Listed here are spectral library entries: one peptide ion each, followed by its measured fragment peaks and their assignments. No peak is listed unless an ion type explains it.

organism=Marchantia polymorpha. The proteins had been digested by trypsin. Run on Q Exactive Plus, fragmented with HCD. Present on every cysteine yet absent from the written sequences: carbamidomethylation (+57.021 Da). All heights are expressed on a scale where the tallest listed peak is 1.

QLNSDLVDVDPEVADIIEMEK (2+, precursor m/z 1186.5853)
x:101.071; ab:0.123; id:a1
x:129.102; ab:0.132; id:y1-H2O
x:242.149; ab:0.254; id:b2
x:339.166; ab:0.263; id:b3-NH3
x:356.192; ab:0.113; id:b3
x:407.193; ab:0.103; id:y3
x:426.196; ab:0.121; id:b4-NH3
x:430.191; ab:0.134; id:LNSD internal
x:512.232; ab:0.219; id:PEVAD internal
x:536.238; ab:0.216; id:y4
x:540.238; ab:0.194; id:b5-H2O
x:541.224; ab:0.582; id:b5-NH3
x:558.253; ab:0.104; id:b5
x:649.318; ab:0.194; id:y5
x:653.321; ab:0.093; id:b6-H2O
x:654.305; ab:0.320; id:b6-NH3
x:671.330; ab:0.108; id:b6
x:753.374; ab:0.230; id:b7-NH3
x:762.396; ab:0.180; id:y6
x:770.397; ab:0.161; id:b7
x:867.424; ab:0.158; id:b8-H2O
x:948.459; ab:0.171; id:y8
x:1177.570; ab:0.273; id:parent-H2O^2
x:1178.053; ab:0.177; id:parent-NH3^2
x:1273.628; ab:1.000; id:y11
x:1388.671; ab:0.536; id:y12
x:1487.696; ab:0.249; id:y13
x:1602.754; ab:0.502; id:y14
x:1701.802; ab:0.248; id:y15
Conf.: 99%

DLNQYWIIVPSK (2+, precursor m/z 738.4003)
x:129.102; ab:0.045; id:y1-H2O
x:136.075; ab:0.087; id:imm. Y
x:147.112; ab:0.108; id:y1
x:201.123; ab:0.337; id:a2
x:229.118; ab:0.135; id:b2
x:234.144; ab:0.115; id:y2
x:243.109; ab:0.174; id:NQ internal
x:313.186; ab:0.050; id:y3-H2O
x:331.196; ab:1.000; id:y3
x:343.160; ab:0.059; id:b3
x:406.171; ab:0.044; id:NQY internal
x:413.253; ab:0.073; id:WII internal
x:430.264; ab:0.276; id:y4
x:463.234; ab:0.049; id:YWI internal
x:471.218; ab:0.083; id:b4
x:543.350; ab:0.106; id:y5
x:634.284; ab:0.065; id:b5
x:656.431; ab:0.093; id:y6
x:842.511; ab:0.194; id:y7
x:1005.571; ab:0.193; id:y8
x:1133.633; ab:0.065; id:y9
Conf.: 99%

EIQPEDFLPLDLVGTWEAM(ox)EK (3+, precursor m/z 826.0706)
x:101.070; ab:0.345; id:imm. Q
x:120.080; ab:0.446; id:imm. F
x:129.102; ab:0.160; id:y1-H2O
x:147.112; ab:0.153; id:y1
x:159.090; ab:0.257; id:imm. W
x:211.143; ab:0.134; id:LP internal
x:215.137; ab:0.195; id:a2
x:225.121; ab:0.196; id:b2-H2O
x:242.149; ab:0.148; id:IQ internal
x:243.132; ab:0.112; id:b2
x:258.142; ab:0.127; id:y2-H2O
x:326.168; ab:0.891; id:PLD internal
x:342.125; ab:0.167; id:PED internal
x:371.189; ab:0.181; id:b3
x:423.187; ab:0.129; id:y3
x:439.250; ab:0.238; id:LPLD internal
x:489.192; ab:0.120; id:PEDF internal
x:494.222; ab:0.143; id:y4
x:602.272; ab:0.189; id:PEDFL internal
x:623.262; ab:0.186; id:y5
x:809.340; ab:0.371; id:y6
x:859.371; ab:0.221; id:b7
x:903.413; ab:0.393; id:y8-CH4SO
x:910.387; ab:0.224; id:y7
x:967.411; ab:1.000; id:y8
x:972.461; ab:0.469; id:b8
x:1066.474; ab:0.209; id:y9
x:1486.695; ab:0.173; id:y13-H2O
x:1504.724; ab:0.131; id:y13
Conf.: 99%